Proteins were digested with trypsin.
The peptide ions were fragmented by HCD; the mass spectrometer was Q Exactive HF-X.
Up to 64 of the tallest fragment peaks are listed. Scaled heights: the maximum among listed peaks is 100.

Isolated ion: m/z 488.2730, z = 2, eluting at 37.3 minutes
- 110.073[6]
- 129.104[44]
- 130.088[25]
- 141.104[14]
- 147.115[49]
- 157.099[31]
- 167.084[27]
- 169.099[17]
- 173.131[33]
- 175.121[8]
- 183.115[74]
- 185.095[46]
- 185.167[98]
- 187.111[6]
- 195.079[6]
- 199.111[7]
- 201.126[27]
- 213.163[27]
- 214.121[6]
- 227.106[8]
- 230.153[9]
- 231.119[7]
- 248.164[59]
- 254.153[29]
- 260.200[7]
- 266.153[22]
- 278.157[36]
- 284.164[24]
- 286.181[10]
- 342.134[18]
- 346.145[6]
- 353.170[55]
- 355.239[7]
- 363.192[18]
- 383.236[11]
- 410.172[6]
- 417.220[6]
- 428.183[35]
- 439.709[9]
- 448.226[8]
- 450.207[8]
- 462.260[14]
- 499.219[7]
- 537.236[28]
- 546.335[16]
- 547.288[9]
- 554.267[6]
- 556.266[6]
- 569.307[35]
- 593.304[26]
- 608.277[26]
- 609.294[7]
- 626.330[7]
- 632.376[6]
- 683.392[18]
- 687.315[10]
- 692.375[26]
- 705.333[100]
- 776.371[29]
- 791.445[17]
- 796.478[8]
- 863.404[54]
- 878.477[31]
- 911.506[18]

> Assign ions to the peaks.
147.115 is y1; 248.164 is y2; 363.192 is y3; 462.260 is y4; 593.304 is y5; 692.375 is y6; 791.445 is y7; 878.477 is y8; 185.095 is b2; 284.164 is b3; 383.236 is b4; 129.104 is y1-H2O; 130.088 is y1-NH3; 230.153 is y2-H2O; 167.084 is b2-H2O; 266.153 is b3-H2O; 157.099 is a2; 355.239 is a4; 286.181 is int(SVV); 346.145 is int(MVD); 417.220 is int(SVVM)

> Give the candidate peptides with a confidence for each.
1) PSVVMVDTK | 90%

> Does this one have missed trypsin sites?
The peptide contains none.

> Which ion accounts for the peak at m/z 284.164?
You are looking at b3 at m/z 284.164, which corresponds to the first 3 residues (PSV), charge 1+.